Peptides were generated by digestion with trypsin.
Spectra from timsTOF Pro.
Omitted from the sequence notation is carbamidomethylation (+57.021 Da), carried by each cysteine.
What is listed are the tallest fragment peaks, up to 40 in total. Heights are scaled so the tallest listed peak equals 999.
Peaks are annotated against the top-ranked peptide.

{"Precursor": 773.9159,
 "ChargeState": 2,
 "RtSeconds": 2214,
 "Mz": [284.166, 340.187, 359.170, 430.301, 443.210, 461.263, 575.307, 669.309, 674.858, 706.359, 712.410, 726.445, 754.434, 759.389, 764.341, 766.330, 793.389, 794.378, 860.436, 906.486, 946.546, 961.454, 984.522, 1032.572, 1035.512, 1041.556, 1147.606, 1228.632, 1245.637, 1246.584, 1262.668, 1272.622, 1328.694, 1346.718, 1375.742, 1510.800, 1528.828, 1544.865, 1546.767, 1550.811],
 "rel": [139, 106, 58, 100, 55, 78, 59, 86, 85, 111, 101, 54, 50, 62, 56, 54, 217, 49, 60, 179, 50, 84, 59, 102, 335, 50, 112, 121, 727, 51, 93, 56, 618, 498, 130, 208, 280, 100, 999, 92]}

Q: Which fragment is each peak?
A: 461.263 y4; 575.307 y5 +N; 706.359 y6 +M; 793.389 y7 +S; 906.486 y8 +I; 1035.512 y9 +E; 1245.637 y11 +PI; 1346.718 y12 +T; 754.434 b7; 1228.632 y11-NH3; 1328.694 y12-H2O; 284.166 b3-H2O; 340.187 internal-PIE

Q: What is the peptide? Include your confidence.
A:
  VTTPIEISMNSVQK (secure)

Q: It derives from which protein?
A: Cobalt-zinc-cadmium resistance protein CzcA (SAMN05444388_1218, A0A1M5VXK3), residues 68 to 81 (other genes whose proteins hold it: 1).

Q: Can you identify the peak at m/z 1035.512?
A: That's y9 at m/z 1035.512, in other words the last 9 residues (EISMNSVQK), charge 1+.

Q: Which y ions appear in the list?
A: y4, y5, y6, y7, y8, y9, y11 and y12.